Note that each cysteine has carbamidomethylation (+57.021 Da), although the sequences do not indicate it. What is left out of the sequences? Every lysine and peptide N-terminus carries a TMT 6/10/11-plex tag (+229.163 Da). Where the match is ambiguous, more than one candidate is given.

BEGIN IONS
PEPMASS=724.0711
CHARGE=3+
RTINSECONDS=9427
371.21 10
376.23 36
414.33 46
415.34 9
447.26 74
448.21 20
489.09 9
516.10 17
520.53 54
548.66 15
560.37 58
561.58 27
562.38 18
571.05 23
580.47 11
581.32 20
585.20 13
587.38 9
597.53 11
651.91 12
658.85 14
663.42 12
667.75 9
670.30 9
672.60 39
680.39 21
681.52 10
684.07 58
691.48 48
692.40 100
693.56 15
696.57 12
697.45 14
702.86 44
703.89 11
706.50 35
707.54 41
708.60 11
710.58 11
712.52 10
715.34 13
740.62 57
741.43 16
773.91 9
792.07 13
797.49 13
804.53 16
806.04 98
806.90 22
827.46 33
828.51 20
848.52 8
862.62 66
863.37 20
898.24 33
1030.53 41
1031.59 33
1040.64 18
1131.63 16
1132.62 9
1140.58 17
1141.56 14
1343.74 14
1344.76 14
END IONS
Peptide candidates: {"TIHVM[+15.9949]PDTPEIMLAK": 0.99}
PTMs: oxidation on M5
Elemental formula: C91[13C]8H166N20[15N]2O27S2
Calculated mass: 2169.1943 Da
Matched intensity: 62%
Backbone bonds with an ion: 10 of 14
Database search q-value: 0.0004
Organism: Mus musculus
Precursor neutral mass: 2169.191 Da
Residues the ladder does not order: T1-H3, P6-D7, P9-E10
Marked peaks: 376.23 y1; 447.26 y2; 560.37 y3; 691.48 y4; 804.53 y5; 1030.53 y7; 516.10 y7(2+); 1131.63 y8; 1343.74 y10; 672.60 y10(2+); 581.32 b3; 680.39 b4; 827.46 b5; 414.33 b5(2+); 520.53 b7(2+); 1140.58 b8; 571.05 b8(2+); 684.07 b10(2+); 740.62 b11(2+); 806.04 b12(2+); 862.62 b13(2+); 898.24 b14(2+); 663.42 y10-H2O(2+) or b4-NH3; 448.21 y2+i; 681.52 b4+i; 828.51 b5+i; 1031.59 y7+i; 1132.62 y8+i; 1141.56 b8+i; 1344.76 y10+i

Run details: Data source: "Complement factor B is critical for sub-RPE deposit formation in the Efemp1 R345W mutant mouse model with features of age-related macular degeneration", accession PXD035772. The material is from Mus musculus. The enzyme used for digestion was trypsin. How were the spectra acquired? On Orbitrap Fusion Lumos, using CID. Fragment masses are of low resolution, good to about 0.5 m/z.